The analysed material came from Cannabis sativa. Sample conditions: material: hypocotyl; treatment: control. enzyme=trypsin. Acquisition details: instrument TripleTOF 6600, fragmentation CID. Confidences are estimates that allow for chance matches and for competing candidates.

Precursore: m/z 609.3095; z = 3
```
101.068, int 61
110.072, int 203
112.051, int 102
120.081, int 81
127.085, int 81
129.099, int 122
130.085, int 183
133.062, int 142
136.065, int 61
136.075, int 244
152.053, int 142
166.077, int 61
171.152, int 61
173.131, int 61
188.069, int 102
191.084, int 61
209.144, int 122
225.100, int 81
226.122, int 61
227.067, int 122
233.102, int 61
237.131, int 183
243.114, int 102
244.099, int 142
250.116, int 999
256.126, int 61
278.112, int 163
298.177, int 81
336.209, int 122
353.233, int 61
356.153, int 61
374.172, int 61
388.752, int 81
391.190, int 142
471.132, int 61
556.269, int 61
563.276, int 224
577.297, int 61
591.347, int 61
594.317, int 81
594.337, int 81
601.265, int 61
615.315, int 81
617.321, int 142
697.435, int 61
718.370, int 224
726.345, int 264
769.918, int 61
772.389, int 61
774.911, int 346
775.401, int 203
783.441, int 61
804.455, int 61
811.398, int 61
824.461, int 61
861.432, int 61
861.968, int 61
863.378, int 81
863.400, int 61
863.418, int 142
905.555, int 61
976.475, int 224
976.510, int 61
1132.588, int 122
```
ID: NYLTTTGVLHYSNSAGK (0.99)
Mods: none; Intensity explained: 47%; Species: Cannabis sativa; Observed mass: 1824.907 Da
Interpreted peaks: 110.072 is H immonium, 130.085 is y1-NH3, 136.075 is Y immonium, 250.116 is a2, 278.112 is b2, 374.172 is b3-NH3, 391.190 is b3, 563.276 is y6, 617.321 is y12++, 718.370 is y14++, 726.345 is y7, 774.911 is y15++, 863.400 is y8, 976.475 is y9, 1132.588 is y11